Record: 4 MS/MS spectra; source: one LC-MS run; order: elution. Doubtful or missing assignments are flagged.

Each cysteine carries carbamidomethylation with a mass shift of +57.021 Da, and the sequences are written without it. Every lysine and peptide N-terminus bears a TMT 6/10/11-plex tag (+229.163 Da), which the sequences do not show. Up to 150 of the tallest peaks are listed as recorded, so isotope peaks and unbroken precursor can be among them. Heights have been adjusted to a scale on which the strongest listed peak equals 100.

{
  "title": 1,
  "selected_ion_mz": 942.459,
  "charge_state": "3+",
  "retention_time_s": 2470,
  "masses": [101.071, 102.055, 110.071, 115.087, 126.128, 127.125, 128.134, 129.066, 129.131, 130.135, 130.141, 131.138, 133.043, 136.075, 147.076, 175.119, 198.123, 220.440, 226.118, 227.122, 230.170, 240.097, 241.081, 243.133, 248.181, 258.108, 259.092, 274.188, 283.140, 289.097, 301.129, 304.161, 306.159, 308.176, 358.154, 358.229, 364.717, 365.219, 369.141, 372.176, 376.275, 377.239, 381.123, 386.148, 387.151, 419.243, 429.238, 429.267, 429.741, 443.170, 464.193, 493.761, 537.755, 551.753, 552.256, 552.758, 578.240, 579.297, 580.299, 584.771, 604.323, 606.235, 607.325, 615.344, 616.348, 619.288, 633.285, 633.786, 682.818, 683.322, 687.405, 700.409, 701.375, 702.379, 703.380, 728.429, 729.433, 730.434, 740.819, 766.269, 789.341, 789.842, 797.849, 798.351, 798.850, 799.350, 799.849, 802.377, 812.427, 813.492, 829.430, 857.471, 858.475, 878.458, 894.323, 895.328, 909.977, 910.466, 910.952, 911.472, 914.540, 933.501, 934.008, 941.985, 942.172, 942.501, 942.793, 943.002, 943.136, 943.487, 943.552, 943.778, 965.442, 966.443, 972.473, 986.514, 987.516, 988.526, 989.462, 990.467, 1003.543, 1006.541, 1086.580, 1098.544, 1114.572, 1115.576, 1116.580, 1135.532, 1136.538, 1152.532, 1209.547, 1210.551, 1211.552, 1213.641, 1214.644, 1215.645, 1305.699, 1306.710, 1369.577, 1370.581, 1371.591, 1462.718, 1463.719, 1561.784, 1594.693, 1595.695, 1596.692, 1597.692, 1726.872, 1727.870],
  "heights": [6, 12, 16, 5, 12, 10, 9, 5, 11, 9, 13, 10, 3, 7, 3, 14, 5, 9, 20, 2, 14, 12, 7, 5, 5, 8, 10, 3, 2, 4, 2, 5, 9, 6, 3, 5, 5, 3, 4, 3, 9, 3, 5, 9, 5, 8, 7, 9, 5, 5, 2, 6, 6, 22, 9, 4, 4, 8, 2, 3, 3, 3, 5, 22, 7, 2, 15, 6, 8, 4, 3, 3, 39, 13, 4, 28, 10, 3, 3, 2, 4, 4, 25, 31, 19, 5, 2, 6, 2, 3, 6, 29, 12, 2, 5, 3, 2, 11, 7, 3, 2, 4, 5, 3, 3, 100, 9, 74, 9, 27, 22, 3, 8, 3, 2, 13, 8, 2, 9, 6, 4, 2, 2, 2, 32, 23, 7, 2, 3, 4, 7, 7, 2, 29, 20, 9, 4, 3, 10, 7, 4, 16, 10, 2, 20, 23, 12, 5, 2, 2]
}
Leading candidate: QAWLEEQVP(+15.99)QCGYCQPGQIMR as its M+2 isotope
Probability correct: 0.90
Interpreted peaks: 101.071 (Imm-Q), 102.055 (Imm-E), 126.128 (reporter ion), 127.125 (reporter ion), 128.134 (reporter ion), 129.131 (reporter ion), 130.135 (reporter ion), 130.141 (reporter ion), 131.138 (reporter ion), 133.043 (Imm-C(cam)), 136.075 (Imm-Y), 175.119 (y1), 230.170 (tag ion), 283.140 (internal QPG), 306.159 (y2), 358.229 (b1), 369.141 (internal EEQ-18), 372.176 (internal LEE), 381.123 (internal CGY), 386.148 (internal CQP), 387.151 (internal EEQ), 419.243 (y3), 429.267 (b2), 443.170 (internal CQPG), 604.323 (y5), 615.344 (b3), 616.348 (b3 13C), 701.375 (y6), 702.379 (y6 13C), 703.380 (y6 13C2), 728.429 (b4), 729.433 (b4 13C), 730.434 (b4 13C2), 829.430 (y7), 857.471 (b5), 858.475 (b5 13C), 986.514 (b6), 987.516 (b6 13C), 988.526 (b6 13C2), 989.462 (y8), 990.467 (y8 13C), 1086.580 (a7), 1114.572 (b7), 1115.576 (b7 13C), 1116.580 (b7 13C2), 1152.532 (y9), 1209.547 (y10), 1210.551 (y10 13C), 1211.552 (y10 13C2), 1213.641 (b8), 1214.644 (b8 13C), 1215.645 (b8 13C2), 1369.577 (y11), 1370.581 (y11 13C), 1371.591 (y11 13C2)

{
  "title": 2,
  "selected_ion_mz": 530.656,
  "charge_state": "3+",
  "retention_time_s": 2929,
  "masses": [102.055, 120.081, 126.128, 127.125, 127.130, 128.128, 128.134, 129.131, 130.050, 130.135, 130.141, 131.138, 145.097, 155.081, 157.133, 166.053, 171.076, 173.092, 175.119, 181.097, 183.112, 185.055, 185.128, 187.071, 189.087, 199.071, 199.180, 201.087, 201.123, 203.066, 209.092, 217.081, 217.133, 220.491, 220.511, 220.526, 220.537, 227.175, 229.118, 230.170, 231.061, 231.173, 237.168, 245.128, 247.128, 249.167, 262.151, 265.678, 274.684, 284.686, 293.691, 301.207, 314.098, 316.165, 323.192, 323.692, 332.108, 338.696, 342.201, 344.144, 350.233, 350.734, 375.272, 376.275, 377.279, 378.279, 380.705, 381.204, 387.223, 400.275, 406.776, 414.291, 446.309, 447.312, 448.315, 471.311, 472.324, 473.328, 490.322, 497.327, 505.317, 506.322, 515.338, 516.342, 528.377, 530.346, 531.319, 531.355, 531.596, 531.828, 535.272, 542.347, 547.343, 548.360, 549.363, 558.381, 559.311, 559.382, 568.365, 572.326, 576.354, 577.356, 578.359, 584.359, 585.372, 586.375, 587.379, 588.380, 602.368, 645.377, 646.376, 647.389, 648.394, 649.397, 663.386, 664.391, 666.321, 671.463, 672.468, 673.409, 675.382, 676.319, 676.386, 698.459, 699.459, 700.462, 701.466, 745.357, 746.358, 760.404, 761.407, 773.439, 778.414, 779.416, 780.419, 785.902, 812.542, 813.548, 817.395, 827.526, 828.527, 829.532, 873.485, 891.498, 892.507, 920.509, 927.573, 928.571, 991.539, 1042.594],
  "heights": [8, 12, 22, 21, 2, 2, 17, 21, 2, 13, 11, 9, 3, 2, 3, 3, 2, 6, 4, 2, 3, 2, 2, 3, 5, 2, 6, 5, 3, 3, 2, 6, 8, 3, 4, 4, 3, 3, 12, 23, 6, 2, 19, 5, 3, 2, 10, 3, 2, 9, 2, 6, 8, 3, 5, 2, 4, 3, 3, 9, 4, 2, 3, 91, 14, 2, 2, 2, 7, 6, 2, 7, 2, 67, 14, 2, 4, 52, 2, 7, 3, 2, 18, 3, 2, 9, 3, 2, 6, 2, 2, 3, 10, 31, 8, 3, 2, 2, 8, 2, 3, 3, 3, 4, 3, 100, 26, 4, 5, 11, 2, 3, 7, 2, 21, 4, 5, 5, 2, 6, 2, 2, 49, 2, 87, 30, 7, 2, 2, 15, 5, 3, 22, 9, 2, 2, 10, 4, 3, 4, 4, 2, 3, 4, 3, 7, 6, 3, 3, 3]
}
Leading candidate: ALTALLDDTAK
Probability correct: 0.99
Interpreted peaks: 126.128 (reporter ion), 127.125 (reporter ion), 127.130 (reporter ion), 128.128 (reporter ion), 128.134 (reporter ion), 129.131 (reporter ion), 130.135 (reporter ion), 130.141 (reporter ion), 131.138 (reporter ion), 145.097 (internal TA-28), 155.081 (internal TA-18), 157.133 (internal AL-28), 173.092 (internal TA), 185.128 (internal AL), 189.087 (internal DT-28), 199.071 (internal DT-18), 199.180 (internal LL-28), 201.123 (internal LD-28), 203.066 (internal DD-28), 217.081 (internal DT), 227.175 (internal LL), 229.118 (internal LD), 230.170 (tag ion), 231.061 (internal DD), 231.173 (tag ion 13C), 265.678 (y3-18(2+)), 274.684 (y3(2+)), 301.207 (b1), 314.098 (internal DDT-18), 323.192 (y4-18(2+)), 323.692 (y4-18(2+) 13C), 332.108 (internal DDT), 342.201 (internal LLD), 344.144 (internal LDD), 376.275 (y1), 377.279 (y1 13C), 378.279 (y1 13C2), 380.705 (y5-18(2+)), 381.204 (y5-18(2+) 13C), 414.291 (b2), 447.312 (y2), 448.315 (y2 13C), 497.327 (b3-18), 515.338 (b3), 516.342 (b3 13C), 530.346 (y3-18), 548.360 (y3), 549.363 (y3 13C), 558.381 (a4), 559.382 (a4 13C), 568.365 (b4-18), 586.375 (b4), 587.379 (b4 13C), 588.380 (b4 13C2), 645.377 (y10(2+)), 663.386 (y4), 664.391 (y4 13C), 671.463 (a5), 672.468 (a5 13C), 699.459 (b5), 700.462 (b5 13C), 701.466 (b5 13C2), 760.404 (y5-18), 761.407 (y5-18 13C), 778.414 (y5), 779.416 (y5 13C), 780.419 (y5 13C2), 812.542 (b6), 813.548 (b6 13C), 873.485 (y6-18), 891.498 (y6), 892.507 (y6 13C), 927.573 (b7), 928.571 (b7 13C), 1042.594 (b8)

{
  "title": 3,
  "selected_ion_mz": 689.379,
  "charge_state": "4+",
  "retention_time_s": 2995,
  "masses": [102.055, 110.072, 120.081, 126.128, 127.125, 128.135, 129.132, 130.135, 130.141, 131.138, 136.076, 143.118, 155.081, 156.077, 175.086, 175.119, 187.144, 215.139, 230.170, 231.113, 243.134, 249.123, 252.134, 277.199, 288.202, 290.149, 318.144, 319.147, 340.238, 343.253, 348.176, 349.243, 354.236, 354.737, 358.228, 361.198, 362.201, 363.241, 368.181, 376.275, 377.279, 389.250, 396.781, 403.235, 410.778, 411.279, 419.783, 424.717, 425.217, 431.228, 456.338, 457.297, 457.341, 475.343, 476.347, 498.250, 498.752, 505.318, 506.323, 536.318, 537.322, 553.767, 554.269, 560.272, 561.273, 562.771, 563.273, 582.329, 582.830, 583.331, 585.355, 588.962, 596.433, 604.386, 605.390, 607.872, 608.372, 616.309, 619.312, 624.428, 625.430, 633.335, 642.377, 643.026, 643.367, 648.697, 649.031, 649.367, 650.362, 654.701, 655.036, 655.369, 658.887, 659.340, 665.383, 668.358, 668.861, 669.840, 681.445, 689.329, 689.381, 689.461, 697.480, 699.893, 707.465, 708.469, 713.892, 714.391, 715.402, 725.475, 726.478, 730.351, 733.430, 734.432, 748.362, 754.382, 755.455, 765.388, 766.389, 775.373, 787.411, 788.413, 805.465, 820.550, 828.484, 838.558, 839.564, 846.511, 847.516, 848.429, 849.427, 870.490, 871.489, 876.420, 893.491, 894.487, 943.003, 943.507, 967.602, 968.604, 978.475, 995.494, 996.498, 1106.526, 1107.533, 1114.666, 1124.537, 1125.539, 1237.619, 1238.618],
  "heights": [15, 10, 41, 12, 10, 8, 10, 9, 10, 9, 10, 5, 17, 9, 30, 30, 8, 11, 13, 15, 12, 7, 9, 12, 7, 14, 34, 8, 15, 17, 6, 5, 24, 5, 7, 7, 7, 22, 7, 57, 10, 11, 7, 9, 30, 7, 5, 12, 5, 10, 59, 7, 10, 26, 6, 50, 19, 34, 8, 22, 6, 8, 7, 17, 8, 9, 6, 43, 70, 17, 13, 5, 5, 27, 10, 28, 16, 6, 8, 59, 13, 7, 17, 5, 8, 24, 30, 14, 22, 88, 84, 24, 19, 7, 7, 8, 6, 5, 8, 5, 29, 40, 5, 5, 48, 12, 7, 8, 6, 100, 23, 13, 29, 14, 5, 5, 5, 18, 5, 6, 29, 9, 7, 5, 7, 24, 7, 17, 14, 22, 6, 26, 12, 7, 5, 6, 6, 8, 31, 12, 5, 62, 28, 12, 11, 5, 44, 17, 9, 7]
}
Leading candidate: QVQGIDPPFADHTLIDTW(+15.99)VK
Probability correct: 0.40
Interpreted peaks: 110.072 (Imm-H), 120.081 (Imm-F), 126.128 (reporter ion), 127.125 (reporter ion), 128.135 (reporter ion), 129.132 (reporter ion), 130.135 (reporter ion), 130.141 (reporter ion), 131.138 (reporter ion), 230.170 (tag ion), 358.228 (b1), 376.275 (y1), 377.279 (y1 13C), 457.297 (b2), 475.343 (y2), 476.347 (y2 13C), 585.355 (b3), 642.377 (b4), 689.381 (prec(4+)), 755.455 (b5), 870.490 (b6), 871.489 (b6 13C), 893.491 (y5), 894.487 (y13(2+)), 943.003 (y14(2+)), 943.507 (y14(2+) 13C)

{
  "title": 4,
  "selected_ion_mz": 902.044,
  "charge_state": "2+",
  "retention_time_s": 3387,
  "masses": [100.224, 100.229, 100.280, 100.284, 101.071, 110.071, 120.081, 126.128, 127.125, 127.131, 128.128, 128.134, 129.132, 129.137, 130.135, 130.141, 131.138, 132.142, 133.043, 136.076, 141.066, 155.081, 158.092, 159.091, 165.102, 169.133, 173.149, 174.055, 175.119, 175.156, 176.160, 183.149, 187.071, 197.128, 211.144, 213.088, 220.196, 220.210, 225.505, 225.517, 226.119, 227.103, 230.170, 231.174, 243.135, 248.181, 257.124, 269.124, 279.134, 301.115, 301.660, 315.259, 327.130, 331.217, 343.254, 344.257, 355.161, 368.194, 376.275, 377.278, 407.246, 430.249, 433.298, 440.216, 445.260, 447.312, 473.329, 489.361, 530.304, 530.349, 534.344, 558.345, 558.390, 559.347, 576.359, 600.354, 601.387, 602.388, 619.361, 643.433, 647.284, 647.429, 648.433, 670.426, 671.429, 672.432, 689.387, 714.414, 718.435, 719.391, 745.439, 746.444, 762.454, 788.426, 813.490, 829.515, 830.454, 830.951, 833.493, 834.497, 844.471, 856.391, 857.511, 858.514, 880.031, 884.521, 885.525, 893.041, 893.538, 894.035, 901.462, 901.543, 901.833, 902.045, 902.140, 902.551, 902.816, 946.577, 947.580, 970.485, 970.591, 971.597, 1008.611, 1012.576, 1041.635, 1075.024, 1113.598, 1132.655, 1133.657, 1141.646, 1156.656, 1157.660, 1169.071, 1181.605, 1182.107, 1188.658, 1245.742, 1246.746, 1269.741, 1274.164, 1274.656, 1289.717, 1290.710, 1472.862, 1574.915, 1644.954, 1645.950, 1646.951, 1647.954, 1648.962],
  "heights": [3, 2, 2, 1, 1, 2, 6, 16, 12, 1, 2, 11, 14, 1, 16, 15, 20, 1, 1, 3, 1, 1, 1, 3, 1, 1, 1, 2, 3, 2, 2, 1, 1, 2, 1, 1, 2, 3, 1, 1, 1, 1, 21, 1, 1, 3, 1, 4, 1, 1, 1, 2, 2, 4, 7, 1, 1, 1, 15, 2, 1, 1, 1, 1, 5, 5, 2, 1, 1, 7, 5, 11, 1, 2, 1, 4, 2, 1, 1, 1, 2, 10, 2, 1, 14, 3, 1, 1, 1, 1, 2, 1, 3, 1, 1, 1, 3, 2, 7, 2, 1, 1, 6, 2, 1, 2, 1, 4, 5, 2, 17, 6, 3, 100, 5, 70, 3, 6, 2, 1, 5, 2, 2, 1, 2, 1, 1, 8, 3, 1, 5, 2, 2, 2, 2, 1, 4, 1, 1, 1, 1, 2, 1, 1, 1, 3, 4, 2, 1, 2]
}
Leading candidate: TNIIWLADLSAK
Probability correct: 0.99
Interpreted peaks: 126.128 (reporter ion), 127.125 (reporter ion), 127.131 (reporter ion), 128.128 (reporter ion), 128.134 (reporter ion), 129.132 (reporter ion), 129.137 (reporter ion), 130.135 (reporter ion), 130.141 (reporter ion), 131.138 (reporter ion), 132.142 (reporter ion 13C), 159.091 (Imm-W), 187.071 (internal AD), 230.170 (tag ion), 231.174 (tag ion 13C), 331.217 (b1), 376.275 (y1), 377.278 (y1 13C), 445.260 (b2), 447.312 (y2), 530.349 (a3), 534.344 (y3), 558.345 (b3), 559.347 (b3 13C), 643.433 (a4), 647.429 (y4), 648.433 (y4 13C), 671.429 (b4), 672.432 (b4 13C), 762.454 (y5), 829.515 (a5), 833.493 (y6), 834.497 (y6 13C), 857.511 (b5), 858.514 (b5 13C), 893.041 (prec-18(2+)), 893.538 (prec-18(2+) 13C), 894.035 (prec-18(2+) 13C2), 902.045 (prec(2+)), 902.551 (prec(2+) 13C), 946.577 (y7), 947.580 (y7 13C), 970.591 (b6), 971.597 (b6 13C), 1041.635 (b7), 1132.655 (y8), 1133.657 (y8 13C), 1156.656 (b8), 1157.660 (b8 13C), 1245.742 (y9), 1246.746 (y9 13C), 1269.741 (b9), 1472.862 (y11)

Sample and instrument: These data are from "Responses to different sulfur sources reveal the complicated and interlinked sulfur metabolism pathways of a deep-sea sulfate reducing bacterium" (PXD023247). Sampled organism(s): Oceanidesulfovibrio marinus. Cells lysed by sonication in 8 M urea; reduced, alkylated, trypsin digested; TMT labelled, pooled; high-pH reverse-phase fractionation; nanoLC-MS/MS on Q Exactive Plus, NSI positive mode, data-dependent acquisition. Recorded for this sample: run type: fraction series; strain: CS1; material: cells. Digestion enzyme: trypsin. Instrument used: Q Exactive Plus. Fragmentation used: HCD.